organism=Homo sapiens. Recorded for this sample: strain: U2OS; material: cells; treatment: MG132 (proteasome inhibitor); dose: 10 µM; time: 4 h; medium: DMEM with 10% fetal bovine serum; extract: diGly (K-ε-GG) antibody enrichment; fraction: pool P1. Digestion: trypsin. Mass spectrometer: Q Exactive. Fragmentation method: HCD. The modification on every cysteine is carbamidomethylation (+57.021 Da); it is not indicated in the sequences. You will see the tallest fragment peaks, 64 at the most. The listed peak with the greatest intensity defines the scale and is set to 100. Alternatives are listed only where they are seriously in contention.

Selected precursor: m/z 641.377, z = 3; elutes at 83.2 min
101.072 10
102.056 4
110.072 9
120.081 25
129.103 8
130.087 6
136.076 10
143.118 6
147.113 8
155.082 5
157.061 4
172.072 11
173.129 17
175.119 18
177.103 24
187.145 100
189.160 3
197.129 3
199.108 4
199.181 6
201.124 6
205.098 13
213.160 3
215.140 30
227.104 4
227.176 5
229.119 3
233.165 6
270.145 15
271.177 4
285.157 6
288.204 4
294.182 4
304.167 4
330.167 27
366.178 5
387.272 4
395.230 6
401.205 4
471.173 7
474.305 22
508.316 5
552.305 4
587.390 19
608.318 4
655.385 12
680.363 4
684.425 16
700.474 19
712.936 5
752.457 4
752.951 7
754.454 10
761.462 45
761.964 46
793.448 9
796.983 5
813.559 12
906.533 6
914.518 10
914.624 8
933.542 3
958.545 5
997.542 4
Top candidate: TLDAPGPNK[+114.0429]TLLLSVLR
Est. probability: 99%
Molecular formula: C85H148N24O26 | Calculated monoisotopic mass: 1921.0997 Da | Intensity explained: 62% | Backbone bonds with an ion: 12 of 16 | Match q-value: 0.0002 | Source protein: Cullin-9 (CUL9, Q8IWT3) | Residues: 1001-1017 | Species: Homo sapiens
Marked peaks: int PG = 155.08, int LS-CO = 173.13, y1 = 175.12, a2 = 187.15, b2-H2O = 197.13, int LL-CO = 199.18, int LS = 201.12, int VL = 213.16, b2 = 215.14, int LL = 227.18, int LD = 229.12, y2-NH3 = 271.18, y2 = 288.20, b3 = 330.17, int PGPN = 366.18, y3 = 387.27, b4 = 401.21, y4 = 474.31, y5 = 587.39, int PGPNK[+114.0429] = 608.32, y11^2 = 684.43, y6 = 700.47, y12^2 = 712.94, y13-H2O^2 = 752.46, y13-NH3^2 = 752.95, y13^2 = 761.46, y13^2 M+1 = 761.96, y14^2 = 796.98, y7 = 813.56